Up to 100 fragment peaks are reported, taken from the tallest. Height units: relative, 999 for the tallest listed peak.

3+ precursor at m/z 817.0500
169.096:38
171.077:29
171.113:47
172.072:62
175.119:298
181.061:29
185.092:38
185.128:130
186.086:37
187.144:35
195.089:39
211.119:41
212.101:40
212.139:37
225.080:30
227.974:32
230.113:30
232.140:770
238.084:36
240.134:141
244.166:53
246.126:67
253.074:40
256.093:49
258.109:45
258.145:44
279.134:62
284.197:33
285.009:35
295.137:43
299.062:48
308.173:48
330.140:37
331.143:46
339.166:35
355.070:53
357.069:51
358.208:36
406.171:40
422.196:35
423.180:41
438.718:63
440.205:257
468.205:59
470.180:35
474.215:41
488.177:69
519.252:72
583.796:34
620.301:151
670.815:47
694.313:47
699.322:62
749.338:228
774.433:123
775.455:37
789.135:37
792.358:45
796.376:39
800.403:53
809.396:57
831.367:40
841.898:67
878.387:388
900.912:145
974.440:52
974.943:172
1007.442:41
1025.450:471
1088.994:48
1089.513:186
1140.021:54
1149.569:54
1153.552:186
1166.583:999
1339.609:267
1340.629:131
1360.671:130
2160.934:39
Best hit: (carb)-KTTQFSC(cam)TLGEKFEETTADGR [0.99]
Intensity explained: 45%
Backbone bonds with an ion: 12 of 20
Species: Homo sapiens
Matched peaks:
171.113 internal LG
175.119 y1
212.101 internal TQ-H2O
230.113 internal TQ
232.140 y2
240.134 internal EK-H2O
258.145 internal EK
330.140 y3-NH3
519.252 y5
620.301 y6
749.338 y7
841.898 b14-H2O^2
878.387 y8
900.912 y16^2
974.440 y17^2
1007.442 y9-H2O
1025.450 y9
1088.994 y19^2
1153.552 y10
1339.609 y12

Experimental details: In terms of species, the sample is from Homo sapiens. Recorded for this sample: material: lung tissue; clinical group: lung squamous cell carcinoma tumor; method: label-free LC-MS/MS, Q Exactive, basic reversed-phase fractionation; fraction: bRPLC fraction 12. Peptides were fragmented with HCD.